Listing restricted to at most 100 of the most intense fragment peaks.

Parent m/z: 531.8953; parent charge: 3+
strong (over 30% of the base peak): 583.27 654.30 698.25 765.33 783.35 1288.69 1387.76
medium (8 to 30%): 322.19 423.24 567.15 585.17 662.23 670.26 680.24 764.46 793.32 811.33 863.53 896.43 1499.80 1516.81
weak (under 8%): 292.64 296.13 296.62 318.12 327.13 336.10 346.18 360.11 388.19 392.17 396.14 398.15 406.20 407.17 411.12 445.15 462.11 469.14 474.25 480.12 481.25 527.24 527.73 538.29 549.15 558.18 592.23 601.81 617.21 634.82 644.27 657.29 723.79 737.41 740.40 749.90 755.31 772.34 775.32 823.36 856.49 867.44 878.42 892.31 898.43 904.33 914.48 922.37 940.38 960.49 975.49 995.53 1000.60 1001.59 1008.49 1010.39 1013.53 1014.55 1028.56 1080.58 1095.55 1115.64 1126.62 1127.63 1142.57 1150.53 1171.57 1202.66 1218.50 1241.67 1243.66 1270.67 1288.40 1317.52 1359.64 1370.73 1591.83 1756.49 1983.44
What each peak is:
322.19: y(2)
423.24: y(3)
583.27: y(4)
654.30: y(5)
783.35: y(6)
392.17: y(6)²⁺
896.43: y(7)
585.17: b(5)
698.25: b(6)
811.33: b(7)
940.38: b(8)
765.33: y(6)-H2O
878.42: y(7)-H2O
480.12: b(4)-H2O
567.15: b(5)-H2O
680.24: b(6)-H2O
793.32: b(7)-H2O
922.37: b(8)-H2O
670.26: a(6)
Candidate: C[Cysteinyl]STSSLLEAC[Carbamidomethyl]TFR [0.80]
Observed mass: 1592.664 Da

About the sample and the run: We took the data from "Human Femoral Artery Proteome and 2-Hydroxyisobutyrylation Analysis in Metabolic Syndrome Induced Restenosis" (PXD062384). The biological source of the sample is Homo sapiens. The proteins underwent trypsin digestion. Note that the instrument was timsTOF Pro. Where isotope peaks gave a fragment's charge, it was converted to its singly charged m/z.